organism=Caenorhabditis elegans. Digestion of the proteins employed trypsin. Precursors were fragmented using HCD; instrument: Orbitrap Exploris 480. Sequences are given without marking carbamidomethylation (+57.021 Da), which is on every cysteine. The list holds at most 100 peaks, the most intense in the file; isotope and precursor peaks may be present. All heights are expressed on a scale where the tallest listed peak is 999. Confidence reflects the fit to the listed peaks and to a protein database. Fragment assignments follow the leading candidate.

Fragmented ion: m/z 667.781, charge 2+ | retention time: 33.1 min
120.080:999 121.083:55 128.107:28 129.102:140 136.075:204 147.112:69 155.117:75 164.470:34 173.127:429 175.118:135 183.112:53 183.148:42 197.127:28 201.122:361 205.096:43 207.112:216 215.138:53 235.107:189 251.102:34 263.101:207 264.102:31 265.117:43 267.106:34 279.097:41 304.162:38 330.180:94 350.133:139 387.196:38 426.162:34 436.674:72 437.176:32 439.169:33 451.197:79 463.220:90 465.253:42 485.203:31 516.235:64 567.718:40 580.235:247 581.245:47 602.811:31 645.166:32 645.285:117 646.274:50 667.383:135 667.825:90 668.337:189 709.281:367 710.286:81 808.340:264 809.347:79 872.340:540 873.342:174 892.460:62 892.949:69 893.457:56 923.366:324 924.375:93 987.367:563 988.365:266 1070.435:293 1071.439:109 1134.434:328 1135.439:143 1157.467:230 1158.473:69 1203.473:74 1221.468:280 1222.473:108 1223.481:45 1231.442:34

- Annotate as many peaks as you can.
  175.12 y1+ +R, 304.16 y2+ +E, 451.20 y3+ +M(+15.99), 580.24 y4+ +E, 709.28 y5+ +E, 872.34 y6+ +Y, 436.67 y6++, 987.37 y7+ +D, 1134.43 y8+ +F, 567.72 y8++, 1221.47 y9+ +S, 201.12 b2+ +LS, 463.22 b4+ +FD, 387.20 y3-CH4SO+, 516.24 y4-CH4SO+, 808.34 y6-CH4SO+, 923.37 y7-CH4SO+, 1070.44 y8-CH4SO+, 1157.47 y9-CH4SO+, 183.11 b2-H2O+, 330.18 b3-H2O+, 173.13 a2+, 207.11 SF-CO internal, 235.11 SF internal, 251.10 DY-CO internal, 263.10 FD internal, 279.10 DY internal, 350.13 SFD internal, 426.16 FDY internal, 120.08 imm F, 136.08 imm Y, 121.08 imm F M+1, 264.10 FD internal M+1, 437.18 y6++ M+1, 710.29 y5+ M+1, 809.35 y6-CH4SO+ M+1, 873.34 y6+ M+1, 924.38 y7-CH4SO+ M+1, 988.37 y7+ M+1, 1071.44 y8-CH4SO+ M+1, 1135.44 y8+ M+1, 1158.47 y9-CH4SO+ M+1, 1222.47 y9+ M+1, 1223.48 y9+ M+2

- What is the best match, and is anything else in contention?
  LSFDYEEM(+15.99)ER
Chance of being right: 0.99

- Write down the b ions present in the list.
  b2 and b4.

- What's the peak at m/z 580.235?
  The signal at m/z 580.235 corresponds to y4+, namely the last 4 residues (EMER), charge 1+.

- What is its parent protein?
  SWI/SNF chromatin remodeling complex core catalytic subunit swsn-4 (swsn-4, G5EF53), residues 1087 to 1096.